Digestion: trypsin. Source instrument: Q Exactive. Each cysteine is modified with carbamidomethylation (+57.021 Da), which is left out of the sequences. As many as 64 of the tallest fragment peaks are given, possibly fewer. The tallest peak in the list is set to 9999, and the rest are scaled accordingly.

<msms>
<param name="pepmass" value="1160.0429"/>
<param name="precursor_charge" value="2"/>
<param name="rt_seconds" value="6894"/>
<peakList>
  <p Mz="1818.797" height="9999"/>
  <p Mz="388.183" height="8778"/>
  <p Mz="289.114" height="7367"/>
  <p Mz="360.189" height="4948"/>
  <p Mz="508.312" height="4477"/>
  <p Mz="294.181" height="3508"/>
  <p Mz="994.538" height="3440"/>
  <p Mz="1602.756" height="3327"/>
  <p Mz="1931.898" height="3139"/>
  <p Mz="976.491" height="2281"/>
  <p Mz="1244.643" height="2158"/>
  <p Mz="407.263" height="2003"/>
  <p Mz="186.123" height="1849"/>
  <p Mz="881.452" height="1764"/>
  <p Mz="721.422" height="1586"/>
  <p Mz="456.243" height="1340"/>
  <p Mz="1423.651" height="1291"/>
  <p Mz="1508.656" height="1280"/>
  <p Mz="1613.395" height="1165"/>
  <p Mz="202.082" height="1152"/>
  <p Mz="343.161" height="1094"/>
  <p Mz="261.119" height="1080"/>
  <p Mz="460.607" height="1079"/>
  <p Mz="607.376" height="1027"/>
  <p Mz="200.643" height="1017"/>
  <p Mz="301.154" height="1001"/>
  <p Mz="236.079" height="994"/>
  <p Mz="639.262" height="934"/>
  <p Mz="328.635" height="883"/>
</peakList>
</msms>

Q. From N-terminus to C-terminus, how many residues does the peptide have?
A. 20 residues.

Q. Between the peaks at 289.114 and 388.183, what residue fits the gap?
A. Peak-to-peak difference 99.069; matches valine (V), residue mass 99.068.

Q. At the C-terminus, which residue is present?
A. Lysine, K.

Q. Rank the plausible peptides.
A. SSNVLSEDQDSYLCNVTLFK
Match confidence: 99%

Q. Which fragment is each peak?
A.
m/z 294.181: y2
m/z 407.263: y3
m/z 508.312: y4
m/z 607.376: y5
m/z 721.422: y6
m/z 881.452: y7
m/z 994.538: y8
m/z 1244.643: y10
m/z 1602.756: y13
m/z 1818.797: y15
m/z 1931.898: y16
m/z 289.114: b3
m/z 388.183: b4
m/z 261.119: a3
m/z 360.189: a4
m/z 202.082: int SN

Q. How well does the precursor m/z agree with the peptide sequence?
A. Calculation gives m/z 1160.0441, hence an error of -1.0 ppm.

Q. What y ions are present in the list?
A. y2, y3, y4, y5, y6, y7, y8, y10, y13, y15 and y16.